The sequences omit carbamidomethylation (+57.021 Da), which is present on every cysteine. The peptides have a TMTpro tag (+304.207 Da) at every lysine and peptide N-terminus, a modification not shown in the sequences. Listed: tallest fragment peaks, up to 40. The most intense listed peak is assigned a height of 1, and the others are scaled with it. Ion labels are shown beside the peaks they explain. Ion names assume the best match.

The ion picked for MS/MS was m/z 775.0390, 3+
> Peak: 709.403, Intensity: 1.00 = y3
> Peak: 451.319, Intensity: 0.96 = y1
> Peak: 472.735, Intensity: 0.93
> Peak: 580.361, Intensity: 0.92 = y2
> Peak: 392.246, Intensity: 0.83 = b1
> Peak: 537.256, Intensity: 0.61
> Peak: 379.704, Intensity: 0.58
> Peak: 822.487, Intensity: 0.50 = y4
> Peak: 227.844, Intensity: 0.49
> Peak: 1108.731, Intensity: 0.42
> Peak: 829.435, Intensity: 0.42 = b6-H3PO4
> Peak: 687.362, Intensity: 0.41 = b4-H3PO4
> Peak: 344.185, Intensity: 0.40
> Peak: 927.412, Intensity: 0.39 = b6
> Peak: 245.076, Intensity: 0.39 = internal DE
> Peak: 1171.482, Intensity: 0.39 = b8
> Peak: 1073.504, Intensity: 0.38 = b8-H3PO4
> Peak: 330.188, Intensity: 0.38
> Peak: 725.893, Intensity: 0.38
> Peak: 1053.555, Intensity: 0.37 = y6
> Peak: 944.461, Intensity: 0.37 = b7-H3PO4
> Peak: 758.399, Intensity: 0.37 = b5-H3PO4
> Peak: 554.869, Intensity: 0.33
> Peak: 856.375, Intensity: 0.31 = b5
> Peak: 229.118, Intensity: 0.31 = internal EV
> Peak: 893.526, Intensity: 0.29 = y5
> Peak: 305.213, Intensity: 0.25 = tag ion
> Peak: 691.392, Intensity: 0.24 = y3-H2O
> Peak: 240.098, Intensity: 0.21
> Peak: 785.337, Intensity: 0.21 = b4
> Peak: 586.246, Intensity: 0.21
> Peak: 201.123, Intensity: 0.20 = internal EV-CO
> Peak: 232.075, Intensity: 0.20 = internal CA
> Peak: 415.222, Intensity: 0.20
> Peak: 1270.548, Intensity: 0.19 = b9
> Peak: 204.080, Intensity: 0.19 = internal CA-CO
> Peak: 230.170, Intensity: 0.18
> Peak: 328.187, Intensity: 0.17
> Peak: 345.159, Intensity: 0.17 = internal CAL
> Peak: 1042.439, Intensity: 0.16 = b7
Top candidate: SPS[Phospho]EAADEVCALEEK (85%); alternatively S[Phospho]PSEAADEVCALEEK (10%)
The doubt is over which residue is modified.
Modifications: phosphorylation on S3
Chemical formula: C82[13C]14H158N19[15N]4O38PS
Calculated monoisotopic mass: 2322.0948 Da
Mass error: +0.2 ppm
Bond coverage: 12 of 14
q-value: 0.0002
Organism: Homo sapiens
Residues the ladder does not order: P2-E4

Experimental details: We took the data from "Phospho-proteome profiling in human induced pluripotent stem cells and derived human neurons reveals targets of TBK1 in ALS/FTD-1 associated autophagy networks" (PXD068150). Sample species: Homo sapiens. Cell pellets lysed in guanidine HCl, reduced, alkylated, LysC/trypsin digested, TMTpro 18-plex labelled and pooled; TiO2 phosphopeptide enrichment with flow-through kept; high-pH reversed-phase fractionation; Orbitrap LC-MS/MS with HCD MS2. Recorded for this sample: method: TMTpro 18-plex, Orbitrap HCD MS2. The protein sample was treated with trypsin for digestion. The data were collected using HCD fragmentation.